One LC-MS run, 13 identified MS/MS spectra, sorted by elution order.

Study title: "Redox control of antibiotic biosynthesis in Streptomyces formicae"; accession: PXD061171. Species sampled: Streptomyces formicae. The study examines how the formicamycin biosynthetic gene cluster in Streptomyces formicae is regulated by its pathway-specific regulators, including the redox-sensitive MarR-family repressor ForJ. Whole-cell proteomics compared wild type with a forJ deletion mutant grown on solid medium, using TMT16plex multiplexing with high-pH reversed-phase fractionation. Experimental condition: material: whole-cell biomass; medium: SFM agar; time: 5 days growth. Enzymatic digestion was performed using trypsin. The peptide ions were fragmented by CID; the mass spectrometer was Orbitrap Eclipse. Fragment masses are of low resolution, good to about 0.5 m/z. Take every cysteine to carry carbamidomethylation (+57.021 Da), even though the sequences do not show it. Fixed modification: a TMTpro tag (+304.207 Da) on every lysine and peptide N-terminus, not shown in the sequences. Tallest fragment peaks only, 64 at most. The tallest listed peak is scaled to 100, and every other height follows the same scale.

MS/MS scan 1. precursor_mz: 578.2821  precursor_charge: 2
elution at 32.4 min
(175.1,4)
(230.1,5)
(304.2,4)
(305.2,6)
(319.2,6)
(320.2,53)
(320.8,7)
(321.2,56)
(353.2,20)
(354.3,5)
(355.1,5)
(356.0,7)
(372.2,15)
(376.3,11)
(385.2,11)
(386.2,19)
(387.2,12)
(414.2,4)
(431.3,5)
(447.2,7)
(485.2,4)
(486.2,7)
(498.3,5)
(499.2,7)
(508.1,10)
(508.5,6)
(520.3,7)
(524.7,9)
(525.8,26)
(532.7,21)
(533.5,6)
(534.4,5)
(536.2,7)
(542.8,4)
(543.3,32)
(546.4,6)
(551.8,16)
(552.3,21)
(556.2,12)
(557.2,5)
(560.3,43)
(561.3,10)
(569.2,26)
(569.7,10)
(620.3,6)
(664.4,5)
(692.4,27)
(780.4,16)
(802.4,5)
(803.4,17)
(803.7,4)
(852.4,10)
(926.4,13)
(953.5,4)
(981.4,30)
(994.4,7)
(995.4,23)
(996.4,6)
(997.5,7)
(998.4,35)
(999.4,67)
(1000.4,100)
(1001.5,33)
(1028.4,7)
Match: ACGVCER, good, 90%
Ions assigned: 175.1 is y1+ | 304.2 is y2+ | 376.3 is b1+ | 447.2 is y3-NH3+ | 536.2 is b2+ | 546.4 is y4-NH3+ | 569.2 is prec-H2O++ | 620.3 is y5+ | 664.4 is a4+ | 692.4 is b4+ | 780.4 is y6+ | 852.4 is b5+ | 953.5 is a6+ | 981.4 is b6+

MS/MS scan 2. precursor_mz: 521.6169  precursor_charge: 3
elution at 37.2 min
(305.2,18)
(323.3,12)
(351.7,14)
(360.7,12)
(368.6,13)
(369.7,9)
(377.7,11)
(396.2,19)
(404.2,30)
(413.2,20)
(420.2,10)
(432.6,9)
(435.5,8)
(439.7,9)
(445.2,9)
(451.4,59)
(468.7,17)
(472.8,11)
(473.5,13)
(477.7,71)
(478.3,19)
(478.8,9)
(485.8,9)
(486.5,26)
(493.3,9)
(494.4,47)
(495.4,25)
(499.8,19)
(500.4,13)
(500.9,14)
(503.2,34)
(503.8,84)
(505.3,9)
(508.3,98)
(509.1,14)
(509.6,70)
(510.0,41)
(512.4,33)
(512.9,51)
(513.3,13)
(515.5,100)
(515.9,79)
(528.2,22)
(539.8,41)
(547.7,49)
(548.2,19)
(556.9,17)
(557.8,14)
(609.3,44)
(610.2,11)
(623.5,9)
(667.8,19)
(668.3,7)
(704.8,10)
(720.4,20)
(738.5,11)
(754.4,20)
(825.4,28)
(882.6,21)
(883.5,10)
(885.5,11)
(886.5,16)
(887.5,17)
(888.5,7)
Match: GTM[Oxidation]GSAETGK, firm, 99%
Ions assigned: 377.7 is b5++ | 413.2 is b6++ | 451.4 is y1+ | 477.7 is b7++ or y7++ | 508.3 is y2+ | 515.5 is prec-H2O+++ | 528.2 is b8++ | 547.7 is b9-H2O++ | 556.9 is b9++ | 609.3 is y3+ | 720.4 is y4-H2O+ | 738.5 is y4+ | 754.4 is b5+ | 825.4 is b6+

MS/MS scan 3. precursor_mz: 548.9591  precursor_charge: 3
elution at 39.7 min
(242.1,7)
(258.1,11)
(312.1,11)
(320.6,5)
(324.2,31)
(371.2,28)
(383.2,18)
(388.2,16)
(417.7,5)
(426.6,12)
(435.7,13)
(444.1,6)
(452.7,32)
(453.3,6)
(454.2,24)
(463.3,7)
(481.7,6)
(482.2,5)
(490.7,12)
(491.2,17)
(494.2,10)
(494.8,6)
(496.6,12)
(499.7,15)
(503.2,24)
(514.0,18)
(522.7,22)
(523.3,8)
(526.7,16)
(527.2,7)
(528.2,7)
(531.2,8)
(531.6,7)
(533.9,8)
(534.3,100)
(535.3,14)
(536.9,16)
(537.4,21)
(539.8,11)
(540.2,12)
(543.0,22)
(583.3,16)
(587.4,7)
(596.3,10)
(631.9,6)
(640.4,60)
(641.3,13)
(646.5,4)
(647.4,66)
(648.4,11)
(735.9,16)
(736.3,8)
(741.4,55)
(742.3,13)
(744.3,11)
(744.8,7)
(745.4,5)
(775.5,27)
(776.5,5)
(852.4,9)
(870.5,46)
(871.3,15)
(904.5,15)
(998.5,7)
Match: SAALQETGEAAHR, firm, 99%
Ions assigned: 312.1 is y2+ | 320.6 is y6++ | 324.2 is b4++ | 371.2 is y7++ | 383.2 is y3+ | 435.7 is y8++ | 452.7 is b6++ | 454.2 is y4+ | 463.3 is b2+ | 499.7 is y9++ | 503.2 is b7++ | 534.3 is b3+ | 535.3 is b3+ iso1 | 543.0 is prec-H2O+++ | 583.3 is y5+ | 587.4 is b9-H2O++ | 596.3 is b9++ | 631.9 is b10++ | 640.4 is y6+ | 641.3 is y6+ iso1 | 647.4 is b4+ | 648.4 is b4+ iso1 | 735.9 is b12++ | 741.4 is y7+ | 742.3 is y7+ iso1 | 775.5 is b5+ | 776.5 is b5+ iso1 | 852.4 is y8-H2O+ | 870.5 is y8+ | 871.3 is y8+ iso1 | 904.5 is b6+ | 998.5 is y9+

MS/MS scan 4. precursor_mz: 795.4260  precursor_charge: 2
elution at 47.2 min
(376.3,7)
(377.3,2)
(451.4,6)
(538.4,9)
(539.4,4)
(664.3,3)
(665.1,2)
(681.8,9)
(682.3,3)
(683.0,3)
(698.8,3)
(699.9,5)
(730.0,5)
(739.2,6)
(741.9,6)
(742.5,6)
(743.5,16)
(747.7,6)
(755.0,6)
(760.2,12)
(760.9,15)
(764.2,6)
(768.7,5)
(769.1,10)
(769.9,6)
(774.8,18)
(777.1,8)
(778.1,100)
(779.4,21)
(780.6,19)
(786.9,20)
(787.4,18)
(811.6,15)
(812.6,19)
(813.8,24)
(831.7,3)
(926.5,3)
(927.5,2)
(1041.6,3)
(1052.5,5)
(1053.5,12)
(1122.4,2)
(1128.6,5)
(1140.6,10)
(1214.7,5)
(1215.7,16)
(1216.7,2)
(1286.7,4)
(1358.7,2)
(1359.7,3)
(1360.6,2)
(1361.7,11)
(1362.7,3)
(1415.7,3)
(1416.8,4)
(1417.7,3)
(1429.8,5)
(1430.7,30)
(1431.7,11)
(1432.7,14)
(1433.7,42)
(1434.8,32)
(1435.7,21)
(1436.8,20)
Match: ASSNDCLSK, good, 90%
Ions assigned: 376.3 is b1+ | 377.3 is b1+ iso1 | 451.4 is y1+ | 538.4 is y2+ | 539.4 is y2+ iso1 | 664.3 is b4+ | 779.4 is b5+ | 811.6 is y4+ | 926.5 is y5+ | 1052.5 is b7+ | 1122.4 is b8-NH3+ | 1214.7 is y8+

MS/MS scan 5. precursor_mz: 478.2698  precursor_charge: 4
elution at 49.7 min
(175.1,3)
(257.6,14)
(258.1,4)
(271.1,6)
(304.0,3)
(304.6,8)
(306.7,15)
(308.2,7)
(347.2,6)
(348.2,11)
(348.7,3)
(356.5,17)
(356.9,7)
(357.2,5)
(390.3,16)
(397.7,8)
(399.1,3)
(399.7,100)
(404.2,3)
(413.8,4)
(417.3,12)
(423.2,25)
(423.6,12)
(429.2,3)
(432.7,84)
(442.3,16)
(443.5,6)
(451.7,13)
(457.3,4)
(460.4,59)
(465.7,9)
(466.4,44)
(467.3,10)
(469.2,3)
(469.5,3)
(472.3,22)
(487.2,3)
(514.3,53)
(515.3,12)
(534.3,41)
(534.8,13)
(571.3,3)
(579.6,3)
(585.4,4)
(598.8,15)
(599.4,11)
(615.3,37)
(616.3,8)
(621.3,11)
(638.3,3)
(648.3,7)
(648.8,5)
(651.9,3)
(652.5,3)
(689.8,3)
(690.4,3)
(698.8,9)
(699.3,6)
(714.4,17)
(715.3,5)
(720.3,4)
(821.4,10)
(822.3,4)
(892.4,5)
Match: FRPAPGHEVTPIER, firm, 99%
Ions assigned: 175.1 is y1+ | 257.6 is y4++ | 304.0 is y2+ | 399.7 is b8+++ | 417.3 is y3+ | 432.7 is b9+++ | 465.7 is b6++ | 514.3 is y4+ | 515.3 is y4+ iso1 | 534.3 is b7++ | 598.8 is b8++ | 615.3 is y5+ | 616.3 is y5+ iso1 | 651.9 is y12++ | 698.8 is b10++ | 714.4 is y6+ | 715.3 is y6+ iso1

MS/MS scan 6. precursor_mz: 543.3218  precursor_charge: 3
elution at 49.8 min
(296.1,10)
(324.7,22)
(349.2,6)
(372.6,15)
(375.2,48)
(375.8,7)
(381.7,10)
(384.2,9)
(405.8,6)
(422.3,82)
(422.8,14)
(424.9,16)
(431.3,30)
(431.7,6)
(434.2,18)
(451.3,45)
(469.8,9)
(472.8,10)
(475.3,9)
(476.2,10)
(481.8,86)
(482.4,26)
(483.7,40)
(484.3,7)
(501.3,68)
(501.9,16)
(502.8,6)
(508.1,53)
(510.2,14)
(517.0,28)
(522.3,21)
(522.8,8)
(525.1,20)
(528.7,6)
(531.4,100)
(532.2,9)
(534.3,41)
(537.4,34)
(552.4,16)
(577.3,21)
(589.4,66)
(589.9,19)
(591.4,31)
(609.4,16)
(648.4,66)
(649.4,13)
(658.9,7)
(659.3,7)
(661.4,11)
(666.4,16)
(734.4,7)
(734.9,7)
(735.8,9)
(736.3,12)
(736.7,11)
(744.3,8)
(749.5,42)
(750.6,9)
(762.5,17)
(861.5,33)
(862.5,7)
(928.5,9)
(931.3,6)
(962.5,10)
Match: QEVTVTGGTK, firm, 99%
Ions assigned: 384.2 is y5++ | 422.3 is b5-H2O++ | 431.3 is b5++ | 434.2 is y6++ or y1-NH3+ | 451.3 is y1+ | 472.8 is b6-H2O++ | 481.8 is b6++ | 484.3 is y7++ | 501.3 is b7-H2O++ | 510.2 is b7++ | 537.4 is prec-H2O+++ | 552.4 is y2+ | 589.4 is b9++ | 609.4 is y3+ | 661.4 is b3+ | 666.4 is y4+ | 734.4 is a4+ | 744.3 is b4-H2O+ | 762.5 is b4+ | 861.5 is b5+ | 862.5 is b5+ iso1 | 962.5 is b6+

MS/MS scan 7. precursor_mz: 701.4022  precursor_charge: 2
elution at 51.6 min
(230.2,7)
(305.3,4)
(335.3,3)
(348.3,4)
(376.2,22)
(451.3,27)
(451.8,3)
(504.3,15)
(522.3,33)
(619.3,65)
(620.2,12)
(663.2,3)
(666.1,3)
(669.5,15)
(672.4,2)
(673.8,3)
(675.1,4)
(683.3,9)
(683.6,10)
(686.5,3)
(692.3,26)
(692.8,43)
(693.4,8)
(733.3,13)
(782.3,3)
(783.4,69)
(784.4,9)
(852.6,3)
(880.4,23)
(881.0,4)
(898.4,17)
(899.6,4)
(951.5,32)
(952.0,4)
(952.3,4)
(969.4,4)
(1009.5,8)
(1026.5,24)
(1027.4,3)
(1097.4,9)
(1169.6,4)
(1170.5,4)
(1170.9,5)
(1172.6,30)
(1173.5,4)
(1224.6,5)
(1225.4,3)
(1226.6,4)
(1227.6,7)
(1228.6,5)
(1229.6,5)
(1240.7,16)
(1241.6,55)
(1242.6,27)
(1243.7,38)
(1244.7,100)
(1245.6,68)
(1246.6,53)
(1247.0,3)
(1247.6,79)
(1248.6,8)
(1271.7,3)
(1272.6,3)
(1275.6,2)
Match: AQDNFAK, firm, 99%
Ions assigned: 348.3 is a1+ | 376.2 is b1+ | 451.3 is y1+ | 504.3 is b2+ | 522.3 is y2+ | 619.3 is b3+ | 620.2 is b3+ iso1 | 669.5 is y3+ | 692.8 is prec-H2O++ | 733.3 is b4+ | 783.4 is y4+ | 784.4 is y4+ iso1 | 880.4 is b5+ | 898.4 is y5+ | 899.6 is y5+ iso1 | 951.5 is b6+ | 1009.5 is y6-NH3+ | 1026.5 is y6+ | 1027.4 is y6+ iso1

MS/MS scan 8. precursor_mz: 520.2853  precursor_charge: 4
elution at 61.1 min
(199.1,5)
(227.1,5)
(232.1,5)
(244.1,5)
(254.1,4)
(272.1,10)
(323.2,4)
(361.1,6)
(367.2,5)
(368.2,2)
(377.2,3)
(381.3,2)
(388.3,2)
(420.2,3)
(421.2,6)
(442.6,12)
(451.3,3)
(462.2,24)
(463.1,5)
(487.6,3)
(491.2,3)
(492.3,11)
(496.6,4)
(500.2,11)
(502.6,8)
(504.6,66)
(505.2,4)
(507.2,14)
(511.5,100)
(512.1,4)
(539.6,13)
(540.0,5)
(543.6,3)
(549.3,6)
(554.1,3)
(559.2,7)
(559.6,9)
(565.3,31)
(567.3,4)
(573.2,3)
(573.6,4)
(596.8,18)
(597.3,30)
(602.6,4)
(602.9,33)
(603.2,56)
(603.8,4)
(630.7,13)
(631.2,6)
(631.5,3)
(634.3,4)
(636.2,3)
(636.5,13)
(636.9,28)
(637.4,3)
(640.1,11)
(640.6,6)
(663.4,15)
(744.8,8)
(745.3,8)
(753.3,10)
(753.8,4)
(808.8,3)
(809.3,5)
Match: GITISIAHVEYQTEGR, good, 90%
Ions assigned: 232.1 is y2+ | 361.1 is y3+ | 462.2 is y4+ | 463.1 is y4+ iso1 | 559.6 is y9++ | 663.4 is b10++ | 744.8 is b11++ | 753.3 is y6+

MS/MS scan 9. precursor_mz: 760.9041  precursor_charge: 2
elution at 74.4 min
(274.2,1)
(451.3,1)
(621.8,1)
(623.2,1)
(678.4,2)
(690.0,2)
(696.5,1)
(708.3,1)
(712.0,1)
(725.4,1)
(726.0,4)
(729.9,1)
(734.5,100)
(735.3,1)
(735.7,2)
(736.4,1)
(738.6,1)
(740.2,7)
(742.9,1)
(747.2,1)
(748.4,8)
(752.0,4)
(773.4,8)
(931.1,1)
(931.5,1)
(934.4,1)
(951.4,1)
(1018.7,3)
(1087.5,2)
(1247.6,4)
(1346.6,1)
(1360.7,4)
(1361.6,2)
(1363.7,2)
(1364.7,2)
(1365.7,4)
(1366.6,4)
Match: EQADWLAEVR, good, 90%
Ions assigned: 274.2 is y2+ | 748.4 is b4+ | 752.0 is prec-H2O++ | 773.4 is y6+ | 934.4 is b5+ | 1087.5 is y9+ | 1247.6 is b8+ | 1346.6 is b9+

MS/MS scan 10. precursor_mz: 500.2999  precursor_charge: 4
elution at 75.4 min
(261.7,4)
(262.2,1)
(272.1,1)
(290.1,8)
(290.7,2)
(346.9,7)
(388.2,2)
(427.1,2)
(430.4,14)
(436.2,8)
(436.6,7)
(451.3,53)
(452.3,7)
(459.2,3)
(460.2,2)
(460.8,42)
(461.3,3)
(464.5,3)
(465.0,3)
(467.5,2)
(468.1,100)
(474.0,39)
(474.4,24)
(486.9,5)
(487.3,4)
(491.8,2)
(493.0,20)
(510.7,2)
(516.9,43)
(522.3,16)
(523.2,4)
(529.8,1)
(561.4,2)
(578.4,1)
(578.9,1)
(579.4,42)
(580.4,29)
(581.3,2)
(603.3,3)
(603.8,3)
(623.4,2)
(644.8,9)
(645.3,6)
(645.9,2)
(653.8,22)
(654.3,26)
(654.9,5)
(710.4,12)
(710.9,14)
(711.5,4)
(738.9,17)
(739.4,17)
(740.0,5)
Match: GRPAPAGFFTLGAK, good, 90%
Ions assigned: 290.1 is y3++ | 451.3 is y1+ | 452.3 is y1+ iso1 | 522.3 is y2+ | 523.2 is y2+ iso1 | 561.4 is y3-H2O+ | 579.4 is y3+ | 603.3 is b9++ | 644.8 is b10-H2O++ | 654.3 is b10++ | 710.9 is b11++ | 738.9 is b12++

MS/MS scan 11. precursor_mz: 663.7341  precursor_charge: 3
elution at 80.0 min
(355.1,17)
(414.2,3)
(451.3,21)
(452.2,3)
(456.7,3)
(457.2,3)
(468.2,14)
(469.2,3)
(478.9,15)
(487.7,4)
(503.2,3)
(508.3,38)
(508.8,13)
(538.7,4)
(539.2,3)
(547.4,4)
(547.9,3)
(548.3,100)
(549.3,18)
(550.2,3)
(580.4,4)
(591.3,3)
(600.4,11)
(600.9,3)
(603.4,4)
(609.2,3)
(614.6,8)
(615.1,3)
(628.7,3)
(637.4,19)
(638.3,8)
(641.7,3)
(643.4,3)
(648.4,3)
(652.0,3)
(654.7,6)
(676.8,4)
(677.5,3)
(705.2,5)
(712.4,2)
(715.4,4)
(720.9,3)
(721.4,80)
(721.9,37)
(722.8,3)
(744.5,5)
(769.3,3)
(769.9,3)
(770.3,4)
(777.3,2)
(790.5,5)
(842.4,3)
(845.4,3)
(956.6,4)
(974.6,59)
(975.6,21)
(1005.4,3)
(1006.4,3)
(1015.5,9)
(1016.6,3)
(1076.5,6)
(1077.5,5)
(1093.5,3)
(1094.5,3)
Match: ALLAATEPGAELPK, good, 90%
Ions assigned: 451.3 is y1+ | 452.2 is y1+ iso1 | 478.9 is b7-H2O++ | 508.3 is y7++ | 548.3 is y2+ | 549.3 is y2+ iso1 | 600.4 is b10++ | 643.4 is y3-H2O+ | 721.4 is b12++ | 744.5 is b5+ | 790.5 is y4+ | 956.6 is b7-H2O+ | 974.6 is b7+ | 975.6 is b7+ iso1 | 1015.5 is y7+ | 1016.6 is y7+ iso1

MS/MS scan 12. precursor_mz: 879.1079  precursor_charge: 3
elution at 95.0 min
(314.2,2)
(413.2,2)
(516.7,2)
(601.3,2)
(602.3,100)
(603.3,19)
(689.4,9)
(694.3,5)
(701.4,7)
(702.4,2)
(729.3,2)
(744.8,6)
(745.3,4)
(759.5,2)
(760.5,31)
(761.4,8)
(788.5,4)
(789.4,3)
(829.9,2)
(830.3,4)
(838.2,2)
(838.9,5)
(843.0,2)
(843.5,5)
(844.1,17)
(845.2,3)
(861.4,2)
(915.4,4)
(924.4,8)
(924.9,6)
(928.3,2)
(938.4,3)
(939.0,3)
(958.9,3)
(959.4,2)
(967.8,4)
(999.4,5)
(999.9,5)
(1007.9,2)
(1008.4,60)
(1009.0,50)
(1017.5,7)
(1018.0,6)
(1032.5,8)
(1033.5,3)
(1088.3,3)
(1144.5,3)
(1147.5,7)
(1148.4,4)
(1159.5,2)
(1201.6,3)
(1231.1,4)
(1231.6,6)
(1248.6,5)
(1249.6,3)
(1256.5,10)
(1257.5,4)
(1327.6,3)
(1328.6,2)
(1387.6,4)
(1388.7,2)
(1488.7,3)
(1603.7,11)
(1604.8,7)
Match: EAALAPATDGWTDPFSVPSGWR, firm, 99%
Ions assigned: 602.3 is y5+ | 603.3 is y5+ iso1 | 689.4 is b4+ | 694.3 is b11++ | 701.4 is y6+ | 702.4 is y6+ iso1 | 760.5 is b5+ | 761.4 is b5+ iso1 | 788.5 is y7+ | 924.4 is b15++ | 938.4 is y17++ | 958.9 is b16-H2O++ | 1008.4 is b17-H2O++ | 1017.5 is b17++ | 1032.5 is y9+ | 1033.5 is y9+ iso1 | 1144.5 is b9+ | 1147.5 is y10+ | 1148.4 is y10+ iso1 | 1201.6 is b10+ | 1231.1 is b21++ | 1248.6 is y11+ | 1249.6 is y11+ iso1 | 1387.6 is b11+ | 1388.7 is b11+ iso1 | 1488.7 is b12+ | 1603.7 is b13+ | 1604.8 is b13+ iso1

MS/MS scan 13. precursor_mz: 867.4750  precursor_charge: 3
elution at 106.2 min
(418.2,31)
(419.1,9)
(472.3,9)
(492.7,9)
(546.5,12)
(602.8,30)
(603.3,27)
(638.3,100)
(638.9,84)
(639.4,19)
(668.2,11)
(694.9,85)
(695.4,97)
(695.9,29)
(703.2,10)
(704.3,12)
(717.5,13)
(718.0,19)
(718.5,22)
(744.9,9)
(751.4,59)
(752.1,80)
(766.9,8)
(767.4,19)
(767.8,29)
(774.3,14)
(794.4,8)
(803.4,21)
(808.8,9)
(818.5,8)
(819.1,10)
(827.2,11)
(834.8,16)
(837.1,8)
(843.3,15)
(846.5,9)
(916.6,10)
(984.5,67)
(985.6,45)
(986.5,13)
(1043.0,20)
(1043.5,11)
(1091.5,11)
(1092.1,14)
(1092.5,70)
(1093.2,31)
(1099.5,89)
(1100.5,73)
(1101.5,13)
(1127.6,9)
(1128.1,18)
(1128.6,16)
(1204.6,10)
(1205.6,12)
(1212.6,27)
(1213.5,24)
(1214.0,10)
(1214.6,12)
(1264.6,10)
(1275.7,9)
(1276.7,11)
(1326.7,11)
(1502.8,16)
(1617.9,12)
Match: ITLTDDQLALLDPIADAVAGDR, good, 90%
Ions assigned: 418.2 is y4+ | 419.1 is y4+ iso1 | 546.5 is b7++ | 638.3 is b9++ | 751.4 is b11++ | 774.3 is y8+ | 984.5 is y10+ | 985.6 is y10+ iso1 | 1043.0 is b17++ | 1091.5 is b7+ | 1092.1 is y21++ or b18++ | 1099.5 is y11+ | 1100.5 is y11+ iso1 | 1127.6 is b19++ | 1204.6 is b8+ | 1212.6 is y12+ | 1213.5 is y12+ iso1 | 1275.7 is b9+